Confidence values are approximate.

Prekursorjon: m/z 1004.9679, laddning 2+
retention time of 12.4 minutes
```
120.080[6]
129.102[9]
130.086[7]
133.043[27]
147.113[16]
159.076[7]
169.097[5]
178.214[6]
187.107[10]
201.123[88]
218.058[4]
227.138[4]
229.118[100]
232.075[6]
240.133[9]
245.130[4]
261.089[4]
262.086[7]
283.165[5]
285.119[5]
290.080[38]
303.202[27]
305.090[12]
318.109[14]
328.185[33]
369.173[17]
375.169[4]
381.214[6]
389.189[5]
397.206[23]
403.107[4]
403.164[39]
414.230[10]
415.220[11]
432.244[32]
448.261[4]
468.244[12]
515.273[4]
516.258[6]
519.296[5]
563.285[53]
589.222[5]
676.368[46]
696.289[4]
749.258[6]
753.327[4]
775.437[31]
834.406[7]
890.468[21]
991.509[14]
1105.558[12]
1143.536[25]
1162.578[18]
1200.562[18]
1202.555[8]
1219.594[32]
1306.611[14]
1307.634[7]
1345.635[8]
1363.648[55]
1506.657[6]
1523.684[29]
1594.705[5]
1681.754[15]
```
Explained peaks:
* 129.10 = y1-H2O
* 130.09 = y1-NH3
* 133.04 = imm(C(cam))
* 147.11 = y1
* 159.08 = int SA
* 169.10 = int VS-H2O
* 187.11 = int VS
* 201.12 = a2
* 218.06 = int C[Carbamidomethyl]G
* 229.12 = b2
* 232.08 = int AC[Carbamidomethyl]
* 245.13 = int LM
* 261.09 = int ME
* 303.20 = y3
* 305.09 = int C[Carbamidomethyl]GS
* 318.11 = int MEG
* 328.19 = b3
* 397.21 = b4-H2O
* 414.23 = y4-H2O
* 415.22 = b4
* 432.24 = y4
* 468.24 = b5-H2O
* 563.29 = y5
* 676.37 = y6
* 775.44 = y7
* 890.47 = y8
* 991.51 = y9
* 1105.56 = y10
* 1162.58 = y11
* 1202.56 = y12-NH3
* 1219.59 = y12
* 1306.61 = y13
* 1345.64 = y14-H2O
* 1363.65 = y14
* 1506.66 = y15-NH3
* 1523.68 = y15
* 1594.71 = y16
* 1681.75 = y17
Putative IDs: {"DLVSAC[Carbamidomethyl]GSGGNTDVLMEGVK": "firm"}
Chemical formula: C81H137N23O32S2 | Mass error: -1.4 ppm | Intensity explained: 77% | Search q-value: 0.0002 | Observed mass: 2007.921 Da | Order not fixed by the main ion series: D1-L2, G18-V19

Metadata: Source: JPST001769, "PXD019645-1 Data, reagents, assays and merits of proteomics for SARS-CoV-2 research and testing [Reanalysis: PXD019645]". The protein sample was treated with trypsin for digestion. Mass spectrometer used: Orbitrap Fusion Lumos.